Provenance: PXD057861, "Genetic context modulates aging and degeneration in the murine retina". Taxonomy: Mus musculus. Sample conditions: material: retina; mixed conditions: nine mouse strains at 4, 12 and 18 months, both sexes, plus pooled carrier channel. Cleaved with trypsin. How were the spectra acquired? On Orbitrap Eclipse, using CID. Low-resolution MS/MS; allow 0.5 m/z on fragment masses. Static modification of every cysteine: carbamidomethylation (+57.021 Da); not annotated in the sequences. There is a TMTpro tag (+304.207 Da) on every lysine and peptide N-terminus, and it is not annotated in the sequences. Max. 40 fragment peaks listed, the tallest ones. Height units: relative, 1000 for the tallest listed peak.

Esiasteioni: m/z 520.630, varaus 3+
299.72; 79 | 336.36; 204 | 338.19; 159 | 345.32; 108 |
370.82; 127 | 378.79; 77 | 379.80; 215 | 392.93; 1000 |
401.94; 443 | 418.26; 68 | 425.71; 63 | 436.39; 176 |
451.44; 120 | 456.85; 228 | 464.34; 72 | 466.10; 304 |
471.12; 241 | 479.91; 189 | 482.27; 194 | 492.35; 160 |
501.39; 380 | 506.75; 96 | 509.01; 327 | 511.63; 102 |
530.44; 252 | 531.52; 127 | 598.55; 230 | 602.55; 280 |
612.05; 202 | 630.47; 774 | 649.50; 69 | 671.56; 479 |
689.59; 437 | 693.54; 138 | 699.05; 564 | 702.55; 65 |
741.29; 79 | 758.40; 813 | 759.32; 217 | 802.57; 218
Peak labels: 338.19 -> y2 +YR, 501.39 -> y3 +Y, 630.47 -> y4 +E, 758.40 -> y5 +Q, 379.80 -> y5++, 436.39 -> y6++ +L, 479.91 -> y7++ +S, 418.26 -> b1 +I, 602.55 -> b3 +LA, 689.59 -> b4 +S, 802.57 -> b5 +L, 401.94 -> b5++, 466.10 -> b6++ +Q, 530.44 -> b7++ +E, 612.05 -> b8++ +Y, 693.54 -> b9++ +Y, 671.56 -> b4-H2O, 392.93 -> b5-H2O++, 759.32 -> y5 M+1
Peptide call: ILASLQEYYR
Confidence: 0.99
Next best: none found
Mods: only the fixed ones | Chemical formula: C66[13C]7H115N15[15N]2O20 | Matched intensity: 67% | Cleavages seen: 8 of 9 | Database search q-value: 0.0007 | Taxon: Mus musculus | Residues whose order the peaks leave open: L2-A3